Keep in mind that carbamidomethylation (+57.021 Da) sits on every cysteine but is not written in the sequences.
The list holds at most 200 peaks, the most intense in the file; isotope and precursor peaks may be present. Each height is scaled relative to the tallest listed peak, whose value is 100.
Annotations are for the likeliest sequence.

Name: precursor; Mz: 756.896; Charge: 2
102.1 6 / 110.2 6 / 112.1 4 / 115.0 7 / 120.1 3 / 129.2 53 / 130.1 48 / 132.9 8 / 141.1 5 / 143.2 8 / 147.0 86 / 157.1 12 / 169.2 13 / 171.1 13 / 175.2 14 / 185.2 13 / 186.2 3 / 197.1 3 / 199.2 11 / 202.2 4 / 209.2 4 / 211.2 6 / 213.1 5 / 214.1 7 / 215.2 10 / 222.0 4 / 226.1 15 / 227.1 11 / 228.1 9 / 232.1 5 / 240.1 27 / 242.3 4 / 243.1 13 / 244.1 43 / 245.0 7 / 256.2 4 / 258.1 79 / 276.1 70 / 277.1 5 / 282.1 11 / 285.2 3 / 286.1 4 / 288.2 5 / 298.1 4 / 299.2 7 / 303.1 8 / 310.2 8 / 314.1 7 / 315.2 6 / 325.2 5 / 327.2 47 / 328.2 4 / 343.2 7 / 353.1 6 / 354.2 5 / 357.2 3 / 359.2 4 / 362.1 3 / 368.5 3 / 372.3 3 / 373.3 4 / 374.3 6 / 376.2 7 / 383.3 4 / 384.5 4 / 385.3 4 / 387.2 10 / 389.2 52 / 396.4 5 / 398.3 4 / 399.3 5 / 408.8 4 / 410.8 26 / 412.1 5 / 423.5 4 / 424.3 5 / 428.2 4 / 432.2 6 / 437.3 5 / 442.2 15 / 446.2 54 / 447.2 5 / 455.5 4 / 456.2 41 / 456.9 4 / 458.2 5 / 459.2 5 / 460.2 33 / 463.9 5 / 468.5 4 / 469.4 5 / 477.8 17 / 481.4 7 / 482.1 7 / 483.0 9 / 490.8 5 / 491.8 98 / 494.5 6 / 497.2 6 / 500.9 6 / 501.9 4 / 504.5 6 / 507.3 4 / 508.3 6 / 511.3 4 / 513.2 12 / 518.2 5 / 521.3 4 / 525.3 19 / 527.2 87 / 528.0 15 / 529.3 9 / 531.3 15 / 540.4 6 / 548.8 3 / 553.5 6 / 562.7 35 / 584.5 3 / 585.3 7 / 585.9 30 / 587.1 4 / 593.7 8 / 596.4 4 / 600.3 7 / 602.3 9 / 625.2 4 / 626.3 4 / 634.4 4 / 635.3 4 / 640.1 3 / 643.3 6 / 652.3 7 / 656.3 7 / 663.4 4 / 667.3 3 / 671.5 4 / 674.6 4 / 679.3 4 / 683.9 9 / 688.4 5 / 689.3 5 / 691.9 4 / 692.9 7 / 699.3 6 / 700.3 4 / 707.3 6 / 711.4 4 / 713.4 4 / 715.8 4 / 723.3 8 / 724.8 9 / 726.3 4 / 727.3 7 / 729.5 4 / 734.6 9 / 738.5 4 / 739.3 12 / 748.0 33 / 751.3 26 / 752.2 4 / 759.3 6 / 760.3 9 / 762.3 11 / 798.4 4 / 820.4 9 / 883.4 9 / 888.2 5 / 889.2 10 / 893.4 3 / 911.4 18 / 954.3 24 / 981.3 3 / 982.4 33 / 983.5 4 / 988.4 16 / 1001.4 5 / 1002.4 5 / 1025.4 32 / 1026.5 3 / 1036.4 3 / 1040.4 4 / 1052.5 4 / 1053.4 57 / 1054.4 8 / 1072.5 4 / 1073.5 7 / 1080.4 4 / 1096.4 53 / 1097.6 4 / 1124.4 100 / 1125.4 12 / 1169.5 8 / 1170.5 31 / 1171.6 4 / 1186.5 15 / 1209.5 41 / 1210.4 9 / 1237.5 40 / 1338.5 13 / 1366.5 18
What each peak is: 147.0 y1 +K | 276.1 y2 +E | 389.2 y3 +L | 460.2 y4 +A | 531.3 y5 +A | 602.3 y6 +A | 762.3 y7 +C | 446.2 y8++ +E | 988.4 y9 +P | 1186.5 y11 +PT | 171.1 b2 +VA | 327.2 b3 +R | 525.3 b5 +PT | 751.3 b7 +PE | 911.4 b8 +C | 456.2 b8++ | 982.4 b9 +A | 491.8 b9++ | 1053.4 b10 +A | 527.2 b10++ | 1124.4 b11 +A | 562.7 b11++ | 1237.5 b12 +L | 1366.5 b13 +E | 683.9 b13++ | 442.2 y4-H2O | 513.2 y5-H2O | 1072.5 y10-NH3 | 1169.5 y11-NH3 | 310.2 b3-NH3 | 507.3 b5-H2O | 508.3 b5-NH3 | 893.4 b8-H2O | 1036.4 b10-NH3 | 143.2 a2 | 299.2 a3 | 497.2 a5 | 883.4 a8 | 748.0 p-H2O++ | 752.2 b7 isotope | 983.5 b9 isotope | 1054.4 b10 isotope | 1125.4 b11 isotope
Plausible peptides:
1) VARPTPECAAALEK 99%
PTMs: only the fixed ones | Elemental formula: C64H109N19O21S | Backbone bonds with an ion: 11 of 13 | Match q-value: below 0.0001 | Order not fixed by the main ion series: V1-A2, P4-T5

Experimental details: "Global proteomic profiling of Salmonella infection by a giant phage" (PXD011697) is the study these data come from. Origin (species): Salmonella phage SPN3US. Experimental condition: material: cells; medium: M9CA medium with glucose. The sample was digested using trypsin. Acquisition was done on Orbitrap Fusion Lumos. Fragments were measured at unit resolution, so match them within 0.5 m/z.